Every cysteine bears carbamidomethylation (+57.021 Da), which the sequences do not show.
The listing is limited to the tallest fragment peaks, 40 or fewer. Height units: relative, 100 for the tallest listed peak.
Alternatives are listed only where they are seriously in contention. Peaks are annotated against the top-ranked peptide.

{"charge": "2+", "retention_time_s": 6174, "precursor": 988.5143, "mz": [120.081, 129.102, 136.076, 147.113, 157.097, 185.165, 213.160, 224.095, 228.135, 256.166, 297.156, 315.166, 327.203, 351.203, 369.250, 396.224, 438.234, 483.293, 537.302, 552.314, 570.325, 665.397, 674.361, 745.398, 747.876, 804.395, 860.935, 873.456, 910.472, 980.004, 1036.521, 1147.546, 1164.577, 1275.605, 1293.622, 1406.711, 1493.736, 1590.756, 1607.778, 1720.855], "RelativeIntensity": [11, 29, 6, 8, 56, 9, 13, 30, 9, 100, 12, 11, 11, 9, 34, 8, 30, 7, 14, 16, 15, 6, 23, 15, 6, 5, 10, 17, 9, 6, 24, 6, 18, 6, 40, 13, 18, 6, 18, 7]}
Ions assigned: y(1) (147.113), y(3) (351.203), y(4) (438.234), y(5) (537.302), y(6) (674.361), y(7) (745.398), y(8) (873.456), y(9) (1036.521), y(10) (1164.577), y(11) (1293.622), y(12) (1406.711), y(13) (1493.736), y(14) (1607.778), y(14)(2+) (804.395), y(15) (1720.855), y(15)(2+) (860.935), y(16)(2+) (910.472), b(1) (157.097), b(2) (256.166), b(3) (369.250), b(4) (483.293), b(5) (570.325), y(10)-NH3 (1147.546), y(11)-H2O (1275.605), y(14)-NH3 (1590.756), b(5)-H2O (552.314), b(6)-H2O (665.397), a(1) (129.102), p-NH3(2+) (980.004), internal-VL-CO (185.165), internal-VL (213.160), internal-LN (228.135), internal-LNS-H2O (297.156), internal-LNS (315.166), internal-VLN (327.203), Imm-F (120.081), Imm-Y (136.076)
Sequences that fit:
  [+43.0058]-IVLNSIEQYQAHVSGFK, probability 0.99
Theoretical neutral mass: 1975.0163 Da; Precursor mass error: -1.2 ppm; Share of listed intensity explained: 94%; Bonds covered: 15 of 16; Observed mass: 1975.014 Da; Residues the ladder does not order: G15-F16

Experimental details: Material from Homo sapiens was analysed. Recorded for this sample: material: bladder tissue; method: LC-MS/MS, Q Exactive HF. Digestion protease: trypsin. Frag. method: HCD.